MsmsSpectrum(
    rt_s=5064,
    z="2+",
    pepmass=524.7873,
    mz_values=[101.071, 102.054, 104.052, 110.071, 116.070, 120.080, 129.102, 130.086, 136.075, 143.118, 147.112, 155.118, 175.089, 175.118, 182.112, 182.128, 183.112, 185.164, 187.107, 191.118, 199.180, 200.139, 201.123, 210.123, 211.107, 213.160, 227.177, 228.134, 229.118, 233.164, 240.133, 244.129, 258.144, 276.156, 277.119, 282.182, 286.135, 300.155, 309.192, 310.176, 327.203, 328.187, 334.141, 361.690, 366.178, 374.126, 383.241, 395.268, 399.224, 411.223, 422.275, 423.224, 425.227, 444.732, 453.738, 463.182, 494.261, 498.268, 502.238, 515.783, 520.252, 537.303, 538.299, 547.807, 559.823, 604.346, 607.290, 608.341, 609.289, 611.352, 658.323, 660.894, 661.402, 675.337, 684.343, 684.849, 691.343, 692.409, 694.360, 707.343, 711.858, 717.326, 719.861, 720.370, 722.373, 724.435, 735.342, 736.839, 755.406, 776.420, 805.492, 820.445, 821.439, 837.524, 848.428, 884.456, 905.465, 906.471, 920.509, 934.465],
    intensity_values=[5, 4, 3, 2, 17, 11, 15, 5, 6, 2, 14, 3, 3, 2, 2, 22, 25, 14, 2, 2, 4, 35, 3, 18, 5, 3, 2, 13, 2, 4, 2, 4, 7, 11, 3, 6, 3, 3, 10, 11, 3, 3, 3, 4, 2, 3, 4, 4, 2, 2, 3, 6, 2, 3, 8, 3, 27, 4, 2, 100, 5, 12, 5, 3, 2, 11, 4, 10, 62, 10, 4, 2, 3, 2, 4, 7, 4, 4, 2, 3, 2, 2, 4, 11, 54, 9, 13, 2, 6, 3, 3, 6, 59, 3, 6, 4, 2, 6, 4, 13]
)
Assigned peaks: y1 (147.112), y2 (276.156), y3 (423.224), y4 (494.261), y5 (609.289), y6 (722.373), y6²⁺ (361.690), y7 (821.439), y7²⁺ (411.223), y8 (920.509), b2 (228.134), b3 (327.203), y1-H2O (129.102), y1-NH3 (130.086), y2-H2O (258.144), b2-H2O (210.123), b2-NH3 (211.107), b3-H2O (309.192), b3-NH3 (310.176), b4-H2O (422.275), b5-H2O (537.303), b6-H2O (608.341), b7-H2O (755.406), b8-H2O (884.456), a1 (101.071), a2 (200.139), precursor-H2O²⁺ (515.783), internal-VI-CO (185.164), internal-ID-CO (201.123), internal-VI (213.160), internal-ID (229.118), internal-FE (277.119), internal-IDA (300.155), internal-VID (328.187), internal-DAF (334.141), internal-VIDA (399.224), internal-DAFE (463.182), E immonium (102.054), F immonium (120.080)
Best match: QVVIDAFEK (confidence 0.99)
Modified residues: none
Calculated mass: 1047.5601 Da
Explained intensity: 65%
Bond coverage: 8 of 8
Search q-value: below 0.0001
Protein: Zinc-ribbon domain-containing protein (WMQ36_23885, A0ABV1DFN5)
Precursor neutral mass: 1047.560 Da
Residues the ladder does not order: none

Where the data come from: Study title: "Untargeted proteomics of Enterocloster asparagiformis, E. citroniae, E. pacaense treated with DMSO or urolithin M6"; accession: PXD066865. Experimental condition: material: cell lysate; treatment: vehicle (DMSO); time: 4 h. The protease used was trypsin. Analysis was carried out on Orbitrap Fusion.